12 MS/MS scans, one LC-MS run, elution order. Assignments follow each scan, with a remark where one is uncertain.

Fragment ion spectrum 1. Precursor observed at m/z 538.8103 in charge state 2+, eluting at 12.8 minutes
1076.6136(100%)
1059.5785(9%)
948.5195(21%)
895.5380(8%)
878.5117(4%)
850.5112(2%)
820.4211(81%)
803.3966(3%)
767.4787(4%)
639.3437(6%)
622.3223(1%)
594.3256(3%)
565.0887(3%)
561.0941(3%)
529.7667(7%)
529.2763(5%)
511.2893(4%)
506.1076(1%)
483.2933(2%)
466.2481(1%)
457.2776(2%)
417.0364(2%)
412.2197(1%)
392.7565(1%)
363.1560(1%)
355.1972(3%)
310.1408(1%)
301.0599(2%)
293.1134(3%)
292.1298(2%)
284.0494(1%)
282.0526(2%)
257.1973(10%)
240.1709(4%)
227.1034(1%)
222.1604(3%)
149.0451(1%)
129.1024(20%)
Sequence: KKPEKGVQY (0.99)
Mods: none; Molecular formula: C49H81N13O14; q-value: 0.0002; Stretches of unproven order: P3-E4, K5-V7
Peaks accounted for:
m/z 227.1034: int PE
m/z 240.1709: b2-NH3
m/z 257.1973: b2
m/z 292.1298: y2-H2O
m/z 293.1134: y2-NH3
m/z 310.1408: y2
m/z 355.1972: int KPE
m/z 412.2197: int PEKG
m/z 466.2481: y8-NH3++
m/z 483.2933: b4
m/z 511.2893: int PEKGV
m/z 594.3256: y5
m/z 639.3437: int PEKGVQ
m/z 767.4787: b7
m/z 803.3966: y7-NH3
m/z 820.4211: y7
m/z 878.5117: b8-NH3
m/z 895.5380: b8
m/z 948.5195: y8
m/z 1076.6136: precursor

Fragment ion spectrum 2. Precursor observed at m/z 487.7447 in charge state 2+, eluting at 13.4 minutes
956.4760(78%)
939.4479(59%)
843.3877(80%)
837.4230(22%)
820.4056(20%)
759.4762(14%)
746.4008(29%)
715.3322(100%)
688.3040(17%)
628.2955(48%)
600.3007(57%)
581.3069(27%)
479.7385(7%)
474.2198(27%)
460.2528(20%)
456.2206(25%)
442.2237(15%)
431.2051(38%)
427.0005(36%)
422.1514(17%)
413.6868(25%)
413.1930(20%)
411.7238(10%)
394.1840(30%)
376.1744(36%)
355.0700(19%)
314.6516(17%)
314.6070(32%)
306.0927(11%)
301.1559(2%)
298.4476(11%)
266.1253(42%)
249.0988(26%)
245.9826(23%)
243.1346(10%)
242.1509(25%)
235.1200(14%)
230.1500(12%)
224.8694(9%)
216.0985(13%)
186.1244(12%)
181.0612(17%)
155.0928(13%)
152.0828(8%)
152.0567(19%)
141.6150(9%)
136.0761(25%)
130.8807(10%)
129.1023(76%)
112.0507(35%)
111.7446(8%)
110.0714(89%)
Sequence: HQQPHSQI (0.70) or HQQPHSQL (0.30)
Leucine and isoleucine cannot be told apart here.
Peaks accounted for, taking the likeliest candidate:
m/z 110.0714: immonium H
m/z 216.0985: int SQ
m/z 235.1200: int PH
m/z 242.1509: y2-H2O
m/z 243.1346: y2-NH3
m/z 249.0988: b2-NH3
m/z 266.1253: b2
m/z 314.6516: b5++
m/z 376.1744: b3-H2O
m/z 394.1840: b3
m/z 413.1930: b7-H2O++
m/z 413.6868: b7-NH3++
m/z 581.3069: y5
m/z 600.3007: a5
m/z 628.2955: b5
m/z 715.3322: b6
m/z 837.4230: y7
m/z 843.3877: b7

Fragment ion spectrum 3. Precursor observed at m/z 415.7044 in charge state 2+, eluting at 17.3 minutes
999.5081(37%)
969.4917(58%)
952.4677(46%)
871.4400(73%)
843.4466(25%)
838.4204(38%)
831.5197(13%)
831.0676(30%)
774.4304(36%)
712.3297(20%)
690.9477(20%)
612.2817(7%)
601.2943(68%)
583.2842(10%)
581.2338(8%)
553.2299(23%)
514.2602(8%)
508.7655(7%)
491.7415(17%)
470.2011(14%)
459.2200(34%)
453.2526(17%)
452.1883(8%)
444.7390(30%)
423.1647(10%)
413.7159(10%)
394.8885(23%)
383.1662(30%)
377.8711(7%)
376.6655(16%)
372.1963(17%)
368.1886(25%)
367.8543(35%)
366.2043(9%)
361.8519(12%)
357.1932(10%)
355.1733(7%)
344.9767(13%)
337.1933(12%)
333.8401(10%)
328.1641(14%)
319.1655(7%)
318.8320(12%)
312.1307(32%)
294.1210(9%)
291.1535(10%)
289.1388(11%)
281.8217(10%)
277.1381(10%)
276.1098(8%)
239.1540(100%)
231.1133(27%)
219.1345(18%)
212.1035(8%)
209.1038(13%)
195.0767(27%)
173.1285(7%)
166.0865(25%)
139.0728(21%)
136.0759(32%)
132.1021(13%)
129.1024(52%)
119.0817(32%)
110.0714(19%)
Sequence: TQSSHASL (0.90)
Mods: none; Molecular formula: C33H55N11O14; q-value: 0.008; Stretches of unproven order: T1-Q2, S4-A6
Peaks accounted for:
m/z 110.0714: immonium H
m/z 132.1021: y1
m/z 212.1035: b2-H2O
m/z 219.1345: y2
m/z 514.2602: y5
m/z 583.2842: y6-H2O
m/z 601.2943: y6
m/z 712.3297: y7-NH3

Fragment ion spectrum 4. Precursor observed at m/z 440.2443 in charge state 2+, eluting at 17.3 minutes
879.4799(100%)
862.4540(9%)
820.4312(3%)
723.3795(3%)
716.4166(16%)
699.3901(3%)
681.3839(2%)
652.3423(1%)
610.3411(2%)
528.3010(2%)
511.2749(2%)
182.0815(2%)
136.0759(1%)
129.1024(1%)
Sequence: RAGSRVAY (0.90)
Mods: none; Molecular formula: C37H62N14O11; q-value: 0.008; Stretches of unproven order: G3-R5, V6-A7
Peaks accounted for:
m/z 136.0759: immonium Y
m/z 182.0815: y1
m/z 511.2749: b5-NH3
m/z 528.3010: b5
m/z 610.3411: b6-NH3
m/z 652.3423: y6
m/z 681.3839: b7-NH3
m/z 723.3795: y7
m/z 879.4799: precursor

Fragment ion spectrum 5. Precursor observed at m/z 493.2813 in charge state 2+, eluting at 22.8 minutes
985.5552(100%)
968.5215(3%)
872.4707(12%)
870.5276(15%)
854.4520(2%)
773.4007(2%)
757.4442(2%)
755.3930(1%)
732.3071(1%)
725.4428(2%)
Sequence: DQAQRRVL (0.90)
Mods: none; Molecular formula: C40H72N16O13; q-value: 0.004; Stretches of unproven order: Q2-R6
Peaks accounted for:
m/z 725.4428: y6-NH3
m/z 755.3930: b6
m/z 854.4520: b7
m/z 870.5276: y7
m/z 985.5552: precursor

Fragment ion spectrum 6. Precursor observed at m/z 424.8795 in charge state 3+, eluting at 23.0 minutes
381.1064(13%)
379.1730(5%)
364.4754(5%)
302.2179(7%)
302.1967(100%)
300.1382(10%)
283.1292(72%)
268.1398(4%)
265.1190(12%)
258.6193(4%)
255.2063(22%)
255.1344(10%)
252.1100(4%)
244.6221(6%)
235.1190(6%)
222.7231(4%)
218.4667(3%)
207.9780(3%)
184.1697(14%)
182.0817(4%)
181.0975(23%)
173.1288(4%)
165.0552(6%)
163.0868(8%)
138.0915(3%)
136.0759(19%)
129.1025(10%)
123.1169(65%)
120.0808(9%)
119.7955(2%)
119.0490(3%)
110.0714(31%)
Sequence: no confident match

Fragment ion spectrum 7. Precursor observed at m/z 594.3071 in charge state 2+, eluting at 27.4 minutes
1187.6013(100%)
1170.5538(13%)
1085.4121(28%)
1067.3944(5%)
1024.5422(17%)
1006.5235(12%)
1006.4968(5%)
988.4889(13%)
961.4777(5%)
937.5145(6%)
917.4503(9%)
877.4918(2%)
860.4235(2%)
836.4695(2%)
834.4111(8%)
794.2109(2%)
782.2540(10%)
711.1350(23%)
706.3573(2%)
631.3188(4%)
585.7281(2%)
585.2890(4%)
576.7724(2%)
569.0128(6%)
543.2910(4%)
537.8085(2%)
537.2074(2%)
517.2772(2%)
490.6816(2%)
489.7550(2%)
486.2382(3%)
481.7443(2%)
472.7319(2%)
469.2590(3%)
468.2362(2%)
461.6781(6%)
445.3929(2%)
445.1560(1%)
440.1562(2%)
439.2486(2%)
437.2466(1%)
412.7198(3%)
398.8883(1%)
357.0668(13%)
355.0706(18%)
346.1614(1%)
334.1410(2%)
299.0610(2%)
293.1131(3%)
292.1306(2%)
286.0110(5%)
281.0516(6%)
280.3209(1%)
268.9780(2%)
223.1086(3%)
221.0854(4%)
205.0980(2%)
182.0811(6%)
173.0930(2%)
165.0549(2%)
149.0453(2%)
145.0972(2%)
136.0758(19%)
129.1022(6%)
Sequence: YSTIRKQEY (0.99)
Mods: none; Molecular formula: C53H82N14O17; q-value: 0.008; Stretches of unproven order: I4-Q7
Peaks accounted for:
m/z 136.0758: immonium Y
m/z 182.0811: y1
m/z 223.1086: a2
m/z 293.1131: y2-H2O
m/z 334.1410: b3-H2O
m/z 439.2486: b7++
m/z 469.2590: y7++
m/z 706.3573: y5-NH3
m/z 836.4695: y6
m/z 877.4918: b7
m/z 937.5145: y7
m/z 1006.5235: b8
m/z 1024.5422: y8
m/z 1187.6013: precursor

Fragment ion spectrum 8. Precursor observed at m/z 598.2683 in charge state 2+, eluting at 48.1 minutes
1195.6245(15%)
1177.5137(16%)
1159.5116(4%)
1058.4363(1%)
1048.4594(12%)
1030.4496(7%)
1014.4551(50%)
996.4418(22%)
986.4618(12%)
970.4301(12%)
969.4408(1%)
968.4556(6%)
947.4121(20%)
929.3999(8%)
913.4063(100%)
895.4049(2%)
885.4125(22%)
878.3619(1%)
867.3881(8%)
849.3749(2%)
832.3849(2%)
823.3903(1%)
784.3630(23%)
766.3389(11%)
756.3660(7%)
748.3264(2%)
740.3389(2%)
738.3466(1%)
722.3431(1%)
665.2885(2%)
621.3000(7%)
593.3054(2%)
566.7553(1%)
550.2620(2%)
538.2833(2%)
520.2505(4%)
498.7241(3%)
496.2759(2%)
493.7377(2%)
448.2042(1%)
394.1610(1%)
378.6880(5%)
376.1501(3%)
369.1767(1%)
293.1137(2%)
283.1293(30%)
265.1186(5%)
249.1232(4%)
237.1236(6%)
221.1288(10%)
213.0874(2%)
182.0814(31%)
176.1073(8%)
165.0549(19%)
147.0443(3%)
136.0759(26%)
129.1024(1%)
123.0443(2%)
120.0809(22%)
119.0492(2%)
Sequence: no reliable match

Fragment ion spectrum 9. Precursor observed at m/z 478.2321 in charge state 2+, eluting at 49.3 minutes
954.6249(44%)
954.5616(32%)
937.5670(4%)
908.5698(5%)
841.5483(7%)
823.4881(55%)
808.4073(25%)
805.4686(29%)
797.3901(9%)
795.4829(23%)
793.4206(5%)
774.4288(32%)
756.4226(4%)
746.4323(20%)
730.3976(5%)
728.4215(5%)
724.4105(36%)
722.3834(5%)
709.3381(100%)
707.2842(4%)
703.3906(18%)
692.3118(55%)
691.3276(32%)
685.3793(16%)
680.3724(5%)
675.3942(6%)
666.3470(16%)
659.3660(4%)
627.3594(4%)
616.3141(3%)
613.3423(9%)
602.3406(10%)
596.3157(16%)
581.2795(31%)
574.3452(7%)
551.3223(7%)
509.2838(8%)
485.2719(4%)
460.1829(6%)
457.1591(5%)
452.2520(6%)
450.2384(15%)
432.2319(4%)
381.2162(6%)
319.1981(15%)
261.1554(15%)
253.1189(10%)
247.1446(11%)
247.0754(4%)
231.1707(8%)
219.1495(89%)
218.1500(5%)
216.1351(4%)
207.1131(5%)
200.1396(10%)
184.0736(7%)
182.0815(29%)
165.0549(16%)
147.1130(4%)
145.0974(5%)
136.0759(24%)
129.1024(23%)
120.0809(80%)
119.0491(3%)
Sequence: SAMDVAKAY (0.90)
Mods: none; Molecular formula: C41H66N10O14S; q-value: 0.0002; Stretches of unproven order: S1-A2
Peaks accounted for:
m/z 136.0759: immonium Y
m/z 182.0815: y1
m/z 253.1189: y2
m/z 381.2162: y3
m/z 452.2520: y4
m/z 551.3223: y5
m/z 666.3470: y6
m/z 797.3901: y7

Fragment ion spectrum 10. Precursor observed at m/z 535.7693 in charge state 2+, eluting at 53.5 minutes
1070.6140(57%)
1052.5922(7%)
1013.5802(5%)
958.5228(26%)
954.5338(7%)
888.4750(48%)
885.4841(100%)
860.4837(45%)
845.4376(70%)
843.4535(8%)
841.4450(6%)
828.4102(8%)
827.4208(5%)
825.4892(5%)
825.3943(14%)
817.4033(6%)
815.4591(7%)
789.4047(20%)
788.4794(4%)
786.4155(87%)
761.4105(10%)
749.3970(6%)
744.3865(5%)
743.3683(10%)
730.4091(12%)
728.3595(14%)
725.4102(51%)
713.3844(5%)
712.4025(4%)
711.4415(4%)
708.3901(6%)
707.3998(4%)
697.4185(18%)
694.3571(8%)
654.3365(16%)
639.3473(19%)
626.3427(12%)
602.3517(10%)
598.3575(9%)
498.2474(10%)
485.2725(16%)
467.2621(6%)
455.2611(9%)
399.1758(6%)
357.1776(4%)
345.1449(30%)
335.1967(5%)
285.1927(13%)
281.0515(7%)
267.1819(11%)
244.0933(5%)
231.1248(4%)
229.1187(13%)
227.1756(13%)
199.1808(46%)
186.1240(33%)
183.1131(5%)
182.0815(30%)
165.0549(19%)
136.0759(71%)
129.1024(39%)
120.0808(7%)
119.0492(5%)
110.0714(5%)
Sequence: ILDHNTMQV (0.80)
Peaks accounted for:
m/z 110.0714: immonium H
m/z 199.1808: a2
m/z 227.1756: b2
m/z 229.1187: y2-NH3
m/z 231.1248: b4-H2O++
m/z 694.3571: b6
m/z 825.3943: b7
Another precursor seems to contribute: GKVFSRITY (2+), giving y1 182.0815, b2 186.1240, b3 285.1927, y5 639.3473, y6 786.4155, b7 788.4794, y7 885.4841, y8 1013.5802

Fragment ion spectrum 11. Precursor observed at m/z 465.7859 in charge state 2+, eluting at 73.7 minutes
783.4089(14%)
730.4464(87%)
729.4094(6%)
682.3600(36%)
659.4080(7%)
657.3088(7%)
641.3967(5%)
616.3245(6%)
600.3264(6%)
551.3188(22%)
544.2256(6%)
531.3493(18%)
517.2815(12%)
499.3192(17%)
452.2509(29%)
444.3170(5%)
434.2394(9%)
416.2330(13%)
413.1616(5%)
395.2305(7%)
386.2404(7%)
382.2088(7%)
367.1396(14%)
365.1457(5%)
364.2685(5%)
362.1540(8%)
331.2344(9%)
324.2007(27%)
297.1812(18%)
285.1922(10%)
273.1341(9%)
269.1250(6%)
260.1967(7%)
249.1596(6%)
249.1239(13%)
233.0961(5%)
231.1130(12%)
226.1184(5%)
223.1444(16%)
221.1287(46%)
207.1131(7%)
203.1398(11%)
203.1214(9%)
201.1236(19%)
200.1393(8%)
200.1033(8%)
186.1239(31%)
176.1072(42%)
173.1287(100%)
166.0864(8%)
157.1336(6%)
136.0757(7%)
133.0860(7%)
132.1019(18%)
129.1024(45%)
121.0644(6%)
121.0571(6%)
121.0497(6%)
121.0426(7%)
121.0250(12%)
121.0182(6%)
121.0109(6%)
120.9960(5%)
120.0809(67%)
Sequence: SLAQSIAKI (0.99)
Mods: none; Molecular formula: C41H75N11O13; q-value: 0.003; Stretches of unproven order: S1-L2
Peaks accounted for:
m/z 132.1019: y1
m/z 173.1287: a2
m/z 201.1236: b2
m/z 260.1967: y2
m/z 331.2344: y3
m/z 382.2088: b4-H2O
m/z 444.3170: y4
m/z 531.3493: y5
m/z 641.3967: y6-H2O
m/z 659.4080: y6
m/z 730.4464: y7
Another precursor seems to contribute: FTMVGKTF (2+), giving y1 166.0864, b2 249.1239, y3 395.2305, y4 452.2509, y5 551.3188, y6 682.3600, y7 783.4089

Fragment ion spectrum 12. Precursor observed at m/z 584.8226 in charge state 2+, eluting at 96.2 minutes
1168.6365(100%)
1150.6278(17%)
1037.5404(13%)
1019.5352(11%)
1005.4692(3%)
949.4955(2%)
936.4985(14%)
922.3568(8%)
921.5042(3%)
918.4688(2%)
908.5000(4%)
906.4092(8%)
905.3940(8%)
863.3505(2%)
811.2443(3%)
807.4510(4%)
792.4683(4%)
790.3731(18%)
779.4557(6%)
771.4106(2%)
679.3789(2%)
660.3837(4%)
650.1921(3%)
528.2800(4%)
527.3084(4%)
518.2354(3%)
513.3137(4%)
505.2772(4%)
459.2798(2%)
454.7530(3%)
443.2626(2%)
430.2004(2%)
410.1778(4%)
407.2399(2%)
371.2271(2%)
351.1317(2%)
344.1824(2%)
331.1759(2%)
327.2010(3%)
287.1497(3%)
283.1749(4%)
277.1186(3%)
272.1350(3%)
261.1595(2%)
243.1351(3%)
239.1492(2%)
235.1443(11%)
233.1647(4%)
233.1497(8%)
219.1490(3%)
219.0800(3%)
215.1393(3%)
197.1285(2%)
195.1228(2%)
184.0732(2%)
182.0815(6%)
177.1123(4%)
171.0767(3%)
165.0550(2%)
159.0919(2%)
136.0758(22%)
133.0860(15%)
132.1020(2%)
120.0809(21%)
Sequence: DRLKFFETL (0.98)
Mods: none; Molecular formula: C55H85N13O15; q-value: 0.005; Stretches of unproven order: L3-K4
Peaks accounted for:
m/z 120.0809: immonium F
m/z 132.1020: y1
m/z 215.1393: y2-H2O
m/z 233.1497: y2
m/z 272.1350: b2
m/z 344.1824: y3-H2O
m/z 513.3137: b4
m/z 527.3084: y8++
m/z 660.3837: b5
m/z 779.4557: a6
m/z 807.4510: b6
m/z 908.5000: a7
m/z 936.4985: b7
m/z 1019.5352: b8-H2O
m/z 1037.5404: b8
m/z 1168.6365: precursor

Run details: Sample organism: Homo sapiens. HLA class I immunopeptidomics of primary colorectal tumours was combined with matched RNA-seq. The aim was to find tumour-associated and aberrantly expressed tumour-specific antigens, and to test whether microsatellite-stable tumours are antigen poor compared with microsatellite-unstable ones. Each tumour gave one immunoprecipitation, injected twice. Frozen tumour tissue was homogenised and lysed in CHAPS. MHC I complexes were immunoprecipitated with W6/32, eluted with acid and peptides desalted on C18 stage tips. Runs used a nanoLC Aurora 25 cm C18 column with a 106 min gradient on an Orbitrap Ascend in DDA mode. Sample conditions: material: primary tumor tissue (colon); clinical group: colorectal adenocarcinoma; extract: HLA class I peptides (W6/32 immunoprecipitation). Undigested sample; no protease applied. The measurements were made on Orbitrap Ascend.